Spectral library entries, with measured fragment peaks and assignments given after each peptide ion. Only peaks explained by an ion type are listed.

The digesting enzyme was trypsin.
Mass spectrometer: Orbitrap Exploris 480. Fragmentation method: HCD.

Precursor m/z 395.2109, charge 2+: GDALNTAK
* 129.103 3567 <y1-18>
* 130.087 1185 <y1-17>
* 145.062 4136 <a2>
* 147.114 1953 <y1>
* 157.134 1562 <int(AL-28)>
* 159.077 1393 <int(DA-28)>
* 173.057 5635 <b2>
* 185.129 985 <int(AL)>
* 187.072 930 <int(DA)>
* 200.141 428 <y2-18>
* 216.099 1770 <a3>
* 218.151 2534 <y2>
* 226.084 591 <b3-18>
* 228.135 439 <int(LN)>
* 244.094 2058 <b3>
* 299.174 458 <int(ALN)>
* 309.188 435 <y6^2>
* 311.173 2878 <int(LNT-18)>
* 319.199 2268 <y3>
* 329.184 656 <int(LNT)>
* 400.220 830 <int(ALNT)>
* 415.231 1028 <y4-18>
* 416.217 1592 <y4-17>
* 433.243 9604 <y4>
* 529.302 421 <y5-17>
* 546.328 8135 <y5>
* 599.355 523 <y6-18>
* 617.365 10000 <y6>
Certainty: 99%

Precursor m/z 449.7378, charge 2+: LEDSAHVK
* 101.108 519 <immonium K>
* 102.056 572 <immonium E>
* 110.072 1940 <immonium H>
* 129.103 5207 <y1-18>
* 130.087 830 <y1-17>
* 147.114 1254 <y1>
* 215.140 6010 <a2>
* 237.135 356 <int(HV)>
* 243.135 1994 <b2>
* 246.183 386 <y2>
* 296.136 397 <int(SAH)>
* 358.160 315 <b3>
* 383.241 1017 <y3>
* 384.191 849 <y7-18^2>
* 395.204 284 <int(SAHV)>
* 411.163 2012 <int(DSAH)>
* 454.278 598 <y4>
* 541.310 1899 <y5>
* 653.290 337 <b6>
* 656.344 10000 <y6>
* 767.373 1126 <y7-18>
* 785.383 5776 <y7>
Certainty: 99%